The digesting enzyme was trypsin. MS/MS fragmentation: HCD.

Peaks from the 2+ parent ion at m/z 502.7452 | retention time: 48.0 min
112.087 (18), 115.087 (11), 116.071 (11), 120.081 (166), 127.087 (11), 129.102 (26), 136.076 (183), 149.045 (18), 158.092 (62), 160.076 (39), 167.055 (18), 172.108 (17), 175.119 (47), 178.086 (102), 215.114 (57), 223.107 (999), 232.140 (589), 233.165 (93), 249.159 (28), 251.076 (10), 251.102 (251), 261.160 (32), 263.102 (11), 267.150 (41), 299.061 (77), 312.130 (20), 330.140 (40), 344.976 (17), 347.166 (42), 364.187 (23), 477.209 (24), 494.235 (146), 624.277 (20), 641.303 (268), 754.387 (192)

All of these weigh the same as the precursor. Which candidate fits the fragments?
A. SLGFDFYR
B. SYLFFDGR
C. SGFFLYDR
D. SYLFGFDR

Answer: B
b and y ions with a match: 1 for A, 8 for B, 1 for C and 6 for D.

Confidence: 99%
Interpreted peaks:
112.087 → immonium R-NH3
120.081 → immonium F
136.076 → immonium Y
158.092 → y1-NH3
175.119 → y1
215.114 → y2-NH3
223.107 → a2
232.140 → y2
233.165 → LF-CO internal
251.102 → b2
261.160 → LF internal
263.102 → FD internal
330.140 → y3-NH3
347.166 → y3
364.187 → b3
477.209 → y4-NH3
494.235 → y4
624.277 → y5-NH3
641.303 → y5
754.387 → y6